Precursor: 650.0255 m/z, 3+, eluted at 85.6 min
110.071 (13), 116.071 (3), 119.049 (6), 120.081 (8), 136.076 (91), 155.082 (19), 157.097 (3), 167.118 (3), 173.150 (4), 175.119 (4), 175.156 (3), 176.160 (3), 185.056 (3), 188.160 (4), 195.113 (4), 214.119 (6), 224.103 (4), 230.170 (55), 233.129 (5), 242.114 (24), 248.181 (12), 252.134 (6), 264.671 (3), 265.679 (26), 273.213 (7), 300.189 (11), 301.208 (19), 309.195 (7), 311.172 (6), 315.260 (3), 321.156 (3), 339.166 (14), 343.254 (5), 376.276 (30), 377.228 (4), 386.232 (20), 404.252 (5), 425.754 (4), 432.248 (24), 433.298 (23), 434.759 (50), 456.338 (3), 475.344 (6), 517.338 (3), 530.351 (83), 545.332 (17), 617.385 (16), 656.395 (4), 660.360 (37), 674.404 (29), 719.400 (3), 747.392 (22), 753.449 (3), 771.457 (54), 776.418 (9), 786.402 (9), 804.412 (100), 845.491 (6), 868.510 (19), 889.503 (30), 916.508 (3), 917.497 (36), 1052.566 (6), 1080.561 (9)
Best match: (tmt)-AMLDSGIYPPGSPGK(tmt), 0.99
Molecular formula: C82[13C]8H144N18[15N]2O25S; Error: +0.3 ppm; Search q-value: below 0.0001; Source protein: SNARE-associated protein Snapin (SNAPIN, O95295)
Identified fragments: {"136.08": "immonium Y", "155.08": "int(PG)", "167.12": "int(PP-CO)", "195.11": "int(PP)", "224.10": "int(PGS-H2O)", "230.17": "whole tag", "242.11": "int(PGS)", "252.13": "int(PPG)", "265.68": "y3++", "273.21": "a1", "300.19": "y4-H2O++", "301.21": "b1", "309.20": "y4++", "339.17": "int(PPGS)", "376.28": "y1", "377.23": "y6-H2O++", "386.23": "y6++", "404.25": "a2", "425.75": "y7-H2O++", "432.25": "b2", "433.30": "y2", "434.76": "y7++", "517.34": "a3", "530.35": "y3", "545.33": "b3", "617.39": "y4", "656.40": "y5-H2O", "660.36": "b4", "674.40": "y5", "719.40": "a5", "747.39": "b5", "753.45": "y6-H2O", "771.46": "y6", "776.42": "a6", "786.40": "b6-H2O", "804.41": "b6", "868.51": "y7", "889.50": "a7", "917.50": "b7", "1052.57": "a8", "1080.56": "b8"}

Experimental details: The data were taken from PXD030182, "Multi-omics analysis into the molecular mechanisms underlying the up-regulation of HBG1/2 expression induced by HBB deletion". The specimen is from Homo sapiens. Experimental condition: strain: HUDEP2; material: cells; mixed conditions: wild type and HBB knockout. The digest was prepared with trypsin. Mass spectrometer: LTQ Orbitrap. Fragmentation method: HCD.